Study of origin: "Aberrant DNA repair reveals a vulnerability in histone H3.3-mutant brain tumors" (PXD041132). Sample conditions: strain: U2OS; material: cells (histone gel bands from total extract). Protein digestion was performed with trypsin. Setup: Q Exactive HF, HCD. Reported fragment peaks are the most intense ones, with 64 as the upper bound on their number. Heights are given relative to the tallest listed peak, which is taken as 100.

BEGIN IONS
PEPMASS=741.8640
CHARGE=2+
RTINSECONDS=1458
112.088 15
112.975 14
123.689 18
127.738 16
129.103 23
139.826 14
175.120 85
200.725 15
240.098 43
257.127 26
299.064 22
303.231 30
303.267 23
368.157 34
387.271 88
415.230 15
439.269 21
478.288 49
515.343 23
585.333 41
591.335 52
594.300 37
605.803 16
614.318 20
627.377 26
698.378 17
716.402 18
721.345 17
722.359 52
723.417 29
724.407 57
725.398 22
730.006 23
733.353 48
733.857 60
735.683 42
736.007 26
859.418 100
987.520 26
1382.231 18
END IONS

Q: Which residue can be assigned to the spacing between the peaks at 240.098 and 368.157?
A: Delta = 128.059; match: glutamine (Q) (residue mass 128.059).

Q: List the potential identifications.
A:
#1 (-17.03)-QQQQKHQYQQR	0.99

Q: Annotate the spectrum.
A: 175.120: y1 | 594.300: y4 | 722.359: y5 | 859.418: y6 | 987.520: y7 | 240.098: b2 | 368.157: b3 | 733.353: parent-NH3++ | 112.088: R-NH3 immonium | 733.857: parent-NH3++ isotope